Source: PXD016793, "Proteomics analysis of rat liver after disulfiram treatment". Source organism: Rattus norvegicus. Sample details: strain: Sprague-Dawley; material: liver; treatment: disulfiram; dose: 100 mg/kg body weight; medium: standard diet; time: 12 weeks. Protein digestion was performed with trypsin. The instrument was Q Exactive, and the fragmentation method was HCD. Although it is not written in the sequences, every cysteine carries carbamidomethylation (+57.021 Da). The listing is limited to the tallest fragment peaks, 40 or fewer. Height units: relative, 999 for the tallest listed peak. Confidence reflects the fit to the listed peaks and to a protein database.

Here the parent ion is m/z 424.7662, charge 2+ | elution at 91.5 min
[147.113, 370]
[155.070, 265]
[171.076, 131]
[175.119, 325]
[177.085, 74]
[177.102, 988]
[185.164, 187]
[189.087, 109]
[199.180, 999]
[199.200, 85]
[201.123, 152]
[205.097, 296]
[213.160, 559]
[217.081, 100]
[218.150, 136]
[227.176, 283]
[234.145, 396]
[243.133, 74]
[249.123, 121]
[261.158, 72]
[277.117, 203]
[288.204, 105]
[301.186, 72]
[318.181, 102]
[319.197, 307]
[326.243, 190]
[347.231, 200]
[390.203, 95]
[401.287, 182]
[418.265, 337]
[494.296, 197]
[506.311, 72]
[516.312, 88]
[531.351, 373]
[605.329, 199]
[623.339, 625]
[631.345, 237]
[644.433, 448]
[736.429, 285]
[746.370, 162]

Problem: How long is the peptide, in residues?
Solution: 8 residues.

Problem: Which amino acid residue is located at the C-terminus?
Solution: That is lysine (K).

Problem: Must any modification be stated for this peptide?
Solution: No modification to report.

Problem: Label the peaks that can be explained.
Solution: 147.113: y1 +K; 218.150: y2 +A; 319.197: y3 +T; 418.265: y4 +V; 531.351: y5 +L; 644.433: y6 +L; 205.097: b2 +GF; 318.181: b3 +L; 201.123: y2-NH3; 301.186: y3-H2O; 177.102: a2; 326.243: int(LLV)

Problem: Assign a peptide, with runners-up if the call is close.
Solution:
  GFLLVTAK 99%

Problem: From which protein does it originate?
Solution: ATP-binding cassette, subfamily G (WHITE), member 3 (Abcg3l1, D4A896), residues 379 to 386 (not unique: other genes encoding it, 1).

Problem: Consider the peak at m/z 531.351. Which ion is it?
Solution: For m/z 531.351, the assignment is y5: the last 5 residues (LVTAK), charge 1+.